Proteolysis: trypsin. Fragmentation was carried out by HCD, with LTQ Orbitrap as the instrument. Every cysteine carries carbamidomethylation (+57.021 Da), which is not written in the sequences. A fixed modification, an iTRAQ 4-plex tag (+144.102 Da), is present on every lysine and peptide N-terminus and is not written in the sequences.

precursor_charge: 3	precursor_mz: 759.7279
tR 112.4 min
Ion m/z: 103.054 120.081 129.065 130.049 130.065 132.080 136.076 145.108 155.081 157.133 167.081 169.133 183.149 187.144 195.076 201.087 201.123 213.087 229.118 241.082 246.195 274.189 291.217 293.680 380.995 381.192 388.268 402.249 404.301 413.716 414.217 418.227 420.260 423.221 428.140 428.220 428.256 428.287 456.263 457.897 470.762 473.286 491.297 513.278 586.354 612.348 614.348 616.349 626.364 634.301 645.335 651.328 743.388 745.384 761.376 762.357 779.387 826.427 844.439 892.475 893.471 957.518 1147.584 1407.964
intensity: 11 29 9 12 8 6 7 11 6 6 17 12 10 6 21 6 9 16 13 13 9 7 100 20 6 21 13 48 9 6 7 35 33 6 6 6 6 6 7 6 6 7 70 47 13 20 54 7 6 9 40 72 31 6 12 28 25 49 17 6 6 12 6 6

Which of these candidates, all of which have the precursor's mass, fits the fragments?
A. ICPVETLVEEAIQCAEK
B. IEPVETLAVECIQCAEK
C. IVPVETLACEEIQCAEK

A, i.e. ICPVETLVEEAIQCAEK.

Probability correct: 99%
Labelled peaks: 201.087 internal-EA, 201.123 internal-VE-CO, 229.118 internal-VE, 274.189 y1-NH3, 291.217 y1, 381.192 y5-H2O++, 402.249 y2-H2O, 418.227 b2, 420.260 y2, 473.286 y3-H2O, 491.297 y3, 586.354 a4, 614.348 b4, 634.301 y4-NH3, 651.328 y4, 743.388 b5, 761.376 y5-H2O, 762.357 y5-NH3, 779.387 y5, 826.427 b6-H2O, 844.439 b6, 892.475 y6, 893.471 y6 M+1, 957.518 b7